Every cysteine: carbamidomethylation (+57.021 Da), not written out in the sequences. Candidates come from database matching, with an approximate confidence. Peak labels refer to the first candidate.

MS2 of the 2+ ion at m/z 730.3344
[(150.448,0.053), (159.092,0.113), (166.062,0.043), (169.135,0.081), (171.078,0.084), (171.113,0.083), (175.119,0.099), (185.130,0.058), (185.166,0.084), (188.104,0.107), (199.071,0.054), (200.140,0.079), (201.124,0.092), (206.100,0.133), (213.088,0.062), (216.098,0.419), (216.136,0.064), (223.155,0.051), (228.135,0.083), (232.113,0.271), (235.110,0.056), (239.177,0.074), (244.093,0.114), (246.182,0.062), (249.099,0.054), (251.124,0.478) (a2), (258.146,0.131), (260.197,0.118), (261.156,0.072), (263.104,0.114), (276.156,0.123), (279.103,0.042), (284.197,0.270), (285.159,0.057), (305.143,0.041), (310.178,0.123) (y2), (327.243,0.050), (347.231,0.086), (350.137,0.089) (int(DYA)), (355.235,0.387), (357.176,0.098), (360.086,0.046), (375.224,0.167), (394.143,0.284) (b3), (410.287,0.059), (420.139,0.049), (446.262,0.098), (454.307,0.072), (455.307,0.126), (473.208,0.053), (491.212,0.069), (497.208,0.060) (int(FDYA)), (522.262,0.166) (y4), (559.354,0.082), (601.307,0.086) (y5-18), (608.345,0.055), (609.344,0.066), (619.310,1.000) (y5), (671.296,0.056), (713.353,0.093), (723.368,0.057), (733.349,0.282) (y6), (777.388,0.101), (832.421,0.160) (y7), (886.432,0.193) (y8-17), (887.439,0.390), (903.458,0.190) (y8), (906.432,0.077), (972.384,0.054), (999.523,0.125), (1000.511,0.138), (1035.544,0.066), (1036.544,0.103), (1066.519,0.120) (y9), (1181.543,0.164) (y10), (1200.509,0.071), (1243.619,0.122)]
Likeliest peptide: MFDYAVNPPDYK (firm, 99%)
Elemental formula: C68H94N14O20S
Theoretical neutral mass: 1458.6490 Da
Cleavages seen: 8 of 11
Observed mass: 1458.654 Da

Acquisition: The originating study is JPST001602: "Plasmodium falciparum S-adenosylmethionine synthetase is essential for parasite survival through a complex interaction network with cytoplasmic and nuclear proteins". Sample details: organism: Plasmodium falciparum; strain: NF54; extract: streptavidin pull-down of biotinylated proteins; method: nanoLC-MS/MS Orbitrap Exploris 480 DDA positive mode. The protease here was trypsin. Fragmentation method: HCD.